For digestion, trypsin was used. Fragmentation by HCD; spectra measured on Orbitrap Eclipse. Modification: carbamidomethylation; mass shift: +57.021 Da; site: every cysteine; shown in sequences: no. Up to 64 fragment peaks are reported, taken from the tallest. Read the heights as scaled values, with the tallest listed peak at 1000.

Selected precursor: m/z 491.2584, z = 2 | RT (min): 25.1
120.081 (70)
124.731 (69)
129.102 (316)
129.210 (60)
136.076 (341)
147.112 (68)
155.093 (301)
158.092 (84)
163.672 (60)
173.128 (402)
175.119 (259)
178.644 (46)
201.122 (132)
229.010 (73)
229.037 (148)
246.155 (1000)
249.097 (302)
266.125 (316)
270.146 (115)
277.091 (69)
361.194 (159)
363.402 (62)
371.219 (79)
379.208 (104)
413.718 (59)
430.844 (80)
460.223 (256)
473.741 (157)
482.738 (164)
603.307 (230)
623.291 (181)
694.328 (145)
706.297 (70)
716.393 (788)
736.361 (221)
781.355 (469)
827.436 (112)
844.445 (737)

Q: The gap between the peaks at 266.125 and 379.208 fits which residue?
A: The interval measures 113.083 and matches leucine or isoleucine (L/I), residue mass 113.084.

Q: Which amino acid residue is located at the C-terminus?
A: R = arginine.

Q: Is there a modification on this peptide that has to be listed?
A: No, none.

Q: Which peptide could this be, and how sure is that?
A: HQLLEDAR, almost certain

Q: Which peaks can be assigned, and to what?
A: {"175.119": "y1", "246.155": "y2", "603.307": "y5", "716.393": "y6", "844.445": "y7", "266.125": "b2", "379.208": "b3", "736.361": "b6", "158.092": "y1-NH3", "249.097": "b2-NH3", "361.194": "b3-H2O"}

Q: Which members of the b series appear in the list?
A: b2, b3 and b6.